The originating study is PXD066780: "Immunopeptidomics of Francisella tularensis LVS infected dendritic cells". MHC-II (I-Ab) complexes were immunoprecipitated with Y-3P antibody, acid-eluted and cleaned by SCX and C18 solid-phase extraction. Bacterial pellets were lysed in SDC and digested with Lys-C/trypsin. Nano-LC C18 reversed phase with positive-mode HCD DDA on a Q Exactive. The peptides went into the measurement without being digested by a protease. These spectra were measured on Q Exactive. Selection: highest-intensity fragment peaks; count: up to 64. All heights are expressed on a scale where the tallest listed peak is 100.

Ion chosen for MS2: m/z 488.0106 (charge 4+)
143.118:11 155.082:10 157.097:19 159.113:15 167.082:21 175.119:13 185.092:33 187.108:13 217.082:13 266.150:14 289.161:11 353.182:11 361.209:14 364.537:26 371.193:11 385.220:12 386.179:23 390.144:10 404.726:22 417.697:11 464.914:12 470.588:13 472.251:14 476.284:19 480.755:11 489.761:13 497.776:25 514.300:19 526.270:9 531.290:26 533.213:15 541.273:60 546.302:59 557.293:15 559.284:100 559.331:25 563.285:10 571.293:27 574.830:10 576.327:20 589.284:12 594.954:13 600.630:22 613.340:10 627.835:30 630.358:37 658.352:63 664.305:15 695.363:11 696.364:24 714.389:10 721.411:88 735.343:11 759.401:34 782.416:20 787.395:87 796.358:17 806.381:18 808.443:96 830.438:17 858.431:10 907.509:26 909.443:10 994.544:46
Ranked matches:
* REVSSVEAPSVSPARHQL	99%
Modifications: none | Formula: C82H137N27O28 | Monoisotopic mass: 1948.0126 Da | Intensity explained: 65% | Bonds covered: 10 of 17 | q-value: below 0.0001 | From protein: Low-density lipoprotein receptor-related protein 12 (Lrp12, Q8BUJ9) | Location: 708-725 | Residues whose order the peaks leave open: R1-V3, P13-L18
Peaks accounted for:
559.284 b5
808.443 y7
721.411 y6
787.395 b7
658.352 b6
541.273 b5-H2O
546.302 y10++
994.544 y9
630.358 a6
759.401 a7
185.092 int(PS)
571.293 b11++
531.290 a5
907.509 y8
364.537 y10+++
497.776 y9++
404.726 y7++
167.082 int(PS-H2O)
157.097 int(PS-CO)
830.438 a8
159.113 int(VS-CO)
361.209 y6++
472.251 b4
187.108 int(VS)
385.220 b3
371.193 int(PSVS)
858.431 b8